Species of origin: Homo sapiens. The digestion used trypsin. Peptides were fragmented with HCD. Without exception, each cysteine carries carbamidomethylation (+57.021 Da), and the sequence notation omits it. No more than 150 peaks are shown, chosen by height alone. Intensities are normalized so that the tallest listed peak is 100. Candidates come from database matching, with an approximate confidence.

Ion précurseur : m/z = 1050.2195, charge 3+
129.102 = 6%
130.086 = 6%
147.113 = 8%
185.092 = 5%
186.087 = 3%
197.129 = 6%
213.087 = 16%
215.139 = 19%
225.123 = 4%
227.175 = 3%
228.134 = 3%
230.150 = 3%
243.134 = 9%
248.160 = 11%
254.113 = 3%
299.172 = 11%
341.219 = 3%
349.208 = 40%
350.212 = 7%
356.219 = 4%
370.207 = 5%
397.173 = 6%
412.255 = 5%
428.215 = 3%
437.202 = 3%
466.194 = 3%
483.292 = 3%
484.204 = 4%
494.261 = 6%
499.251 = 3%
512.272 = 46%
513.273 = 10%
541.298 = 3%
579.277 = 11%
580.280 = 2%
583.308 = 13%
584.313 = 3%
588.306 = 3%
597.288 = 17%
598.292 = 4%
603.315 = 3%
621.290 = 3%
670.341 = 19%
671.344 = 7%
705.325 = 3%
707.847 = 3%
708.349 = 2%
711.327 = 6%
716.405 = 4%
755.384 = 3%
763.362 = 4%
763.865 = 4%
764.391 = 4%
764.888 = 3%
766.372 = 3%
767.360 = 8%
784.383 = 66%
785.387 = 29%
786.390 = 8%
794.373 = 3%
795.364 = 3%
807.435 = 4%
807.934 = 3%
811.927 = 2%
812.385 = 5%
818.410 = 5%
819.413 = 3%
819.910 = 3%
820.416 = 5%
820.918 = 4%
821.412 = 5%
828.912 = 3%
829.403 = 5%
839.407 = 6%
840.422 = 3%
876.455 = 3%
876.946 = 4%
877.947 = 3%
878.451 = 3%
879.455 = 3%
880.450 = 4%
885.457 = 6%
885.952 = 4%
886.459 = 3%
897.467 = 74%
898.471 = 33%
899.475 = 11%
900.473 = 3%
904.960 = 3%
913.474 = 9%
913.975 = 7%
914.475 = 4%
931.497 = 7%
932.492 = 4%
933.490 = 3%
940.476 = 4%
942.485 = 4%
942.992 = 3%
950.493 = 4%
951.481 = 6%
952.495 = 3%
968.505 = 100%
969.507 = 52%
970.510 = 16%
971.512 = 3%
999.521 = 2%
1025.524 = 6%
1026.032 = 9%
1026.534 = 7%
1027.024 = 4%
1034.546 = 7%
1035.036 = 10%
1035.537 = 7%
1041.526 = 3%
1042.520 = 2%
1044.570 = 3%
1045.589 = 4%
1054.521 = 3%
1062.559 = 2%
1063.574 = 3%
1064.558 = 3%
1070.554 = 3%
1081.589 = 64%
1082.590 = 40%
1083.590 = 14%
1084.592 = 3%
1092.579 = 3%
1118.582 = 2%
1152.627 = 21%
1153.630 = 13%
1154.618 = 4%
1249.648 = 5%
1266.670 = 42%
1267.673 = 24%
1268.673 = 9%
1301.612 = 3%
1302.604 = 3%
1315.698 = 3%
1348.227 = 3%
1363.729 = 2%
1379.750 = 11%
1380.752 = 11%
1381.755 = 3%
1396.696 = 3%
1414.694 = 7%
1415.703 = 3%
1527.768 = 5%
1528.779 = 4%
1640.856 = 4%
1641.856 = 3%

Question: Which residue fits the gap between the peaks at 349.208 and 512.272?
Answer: The residue mass of tyrosine (Y) is 163.063, which matches the gap of 163.064.

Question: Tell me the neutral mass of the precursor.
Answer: A neutral mass of 3147.637 Da follows from (m/z − 1.00728) × 3.

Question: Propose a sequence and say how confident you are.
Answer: EIPDPSSINTKTMELLINAIAINSAYTTK, 95%

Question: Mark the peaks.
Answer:
| m/z | ion |
|---|---|
| 129.102 | y1-H2O+ |
| 130.086 | y1-NH3+ |
| 147.113 | y1+ |
| 185.092 | PS internal |
| 186.087 | NA internal |
| 213.087 | PD internal |
| 215.139 | a2+ |
| 225.123 | b2-H2O+ |
| 227.175 | LL internal |
| 228.134 | IN internal |
| 230.150 | y2-H2O+ |
| 243.134 | b2+ |
| 248.160 | y2+ |
| 299.172 | INA internal |
| 341.219 | LIN internal |
| 349.208 | y3+ |
| 350.212 | y3+ 13C |
| 356.219 | ELL internal |
| 370.207 | NAIA internal |
| 397.173 | PDPS internal |
| 412.255 | LINA internal |
| 437.202 | b4-H2O+ |
| 484.204 | PDPSS internal |
| 494.261 | y4-H2O+ |
| 499.251 | PSSIN internal |
| 512.272 | y4+ |
| 513.273 | y4+ 13C |
| 541.298 | y10++ |
| 583.308 | y5+ |
| 584.313 | y5+ 13C |
| 597.288 | PDPSSI internal |
| 598.292 | PDPSSI internal 13C |
| 621.290 | b6-H2O+ |
| 670.341 | y6+ |
| 671.344 | y6+ 13C |
| 707.847 | b13++ |
| 708.349 | b13++ 13C |
| 763.362 | b14-H2O++ |
| 763.865 | b14-H2O++ 13C |
| 766.372 | y7-H2O+ |
| 767.360 | y7-NH3+ |
| 784.383 | y7+ |
| 785.387 | y7+ 13C |
| 786.390 | y7+ 13C2 |
| 828.912 | b15++ |
| 839.407 | b8+ |
| 876.455 | b16-H2O++ |
| 876.946 | b16-NH3++ |
| 885.457 | b16++ |
| 885.952 | b16++ 13C |
| 886.459 | b16++ 13C2 |
| 897.467 | y8+ |
| 898.471 | y8+ 13C |
| 899.475 | y8+ 13C2 |
| 900.473 | y8+ 13C3 |
| 950.493 | y9-H2O+ |
| 951.481 | y9-NH3+ |
| 968.505 | y9+ |
| 969.507 | y27+++ |
| 1025.524 | b19-H2O++ |
| 1026.032 | b19-H2O++ 13C |
| 1026.534 | b19-H2O++ 13C2 |
| 1063.574 | y10-H2O+ |
| 1064.558 | y10-NH3+ |
| 1081.589 | y10+ |
| 1082.590 | y10+ 13C |
| 1083.590 | y10+ 13C2 |
| 1084.592 | y10+ 13C3 |
| 1152.627 | y11+ |
| 1153.630 | y11+ 13C |
| 1249.648 | y12-NH3+ |
| 1266.670 | y12+ |
| 1267.673 | y12+ 13C |
| 1268.673 | y12+ 13C2 |
| 1379.750 | y13+ |
| 1380.752 | y13+ 13C |
| 1381.755 | y13+ 13C2 |
| 1414.694 | b13+ |
| 1415.703 | b13+ 13C |